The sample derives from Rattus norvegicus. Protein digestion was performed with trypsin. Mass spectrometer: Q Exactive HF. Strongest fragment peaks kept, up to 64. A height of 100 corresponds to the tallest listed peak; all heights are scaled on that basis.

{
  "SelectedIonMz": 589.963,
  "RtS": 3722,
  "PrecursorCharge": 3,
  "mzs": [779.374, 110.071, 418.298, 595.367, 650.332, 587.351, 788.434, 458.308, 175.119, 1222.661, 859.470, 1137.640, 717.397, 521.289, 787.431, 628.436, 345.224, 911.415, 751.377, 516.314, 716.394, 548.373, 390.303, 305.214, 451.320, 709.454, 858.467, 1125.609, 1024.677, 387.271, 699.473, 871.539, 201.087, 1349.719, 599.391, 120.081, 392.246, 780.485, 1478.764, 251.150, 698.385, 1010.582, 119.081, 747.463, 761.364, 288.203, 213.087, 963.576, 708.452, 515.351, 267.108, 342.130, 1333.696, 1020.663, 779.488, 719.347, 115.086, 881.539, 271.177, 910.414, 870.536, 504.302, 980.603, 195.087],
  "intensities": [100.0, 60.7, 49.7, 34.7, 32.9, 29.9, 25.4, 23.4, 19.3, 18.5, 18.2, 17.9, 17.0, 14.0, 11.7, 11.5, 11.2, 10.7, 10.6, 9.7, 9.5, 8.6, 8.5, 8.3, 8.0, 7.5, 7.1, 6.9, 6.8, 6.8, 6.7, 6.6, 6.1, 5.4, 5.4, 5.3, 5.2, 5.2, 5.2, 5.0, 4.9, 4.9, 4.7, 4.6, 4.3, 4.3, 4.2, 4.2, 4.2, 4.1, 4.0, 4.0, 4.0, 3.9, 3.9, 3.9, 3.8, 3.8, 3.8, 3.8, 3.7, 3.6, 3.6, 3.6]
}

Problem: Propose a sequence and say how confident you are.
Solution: [TMTpro]-SEEEMAAEAEVLR [99%]

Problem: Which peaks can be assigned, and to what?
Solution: y1 +R (175.119), y2 +L (288.203), y3 +V (387.271), y4 +E (516.314), y5 +A (587.351), y6 +E (716.394), y7 +A (787.431), y8 +A (858.467), b1 +[TMTpro]-S (392.246), b2 +E (521.289), b3 +E (650.332), b4 +E (779.374), b5 +M (910.414), y2-NH3 (271.177), y6-H2O (698.385), b4-H2O (761.364), a4 (751.377), whole tag (305.214)

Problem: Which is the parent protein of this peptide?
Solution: Bis(5'-adenosyl)-triphosphatase (Fhit, Q9JIX3), residues 133 to 145.

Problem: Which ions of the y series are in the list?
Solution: y1, y2, y3, y4, y5, y6, y7 and y8.

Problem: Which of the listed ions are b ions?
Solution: b1, b2, b3, b4 and b5.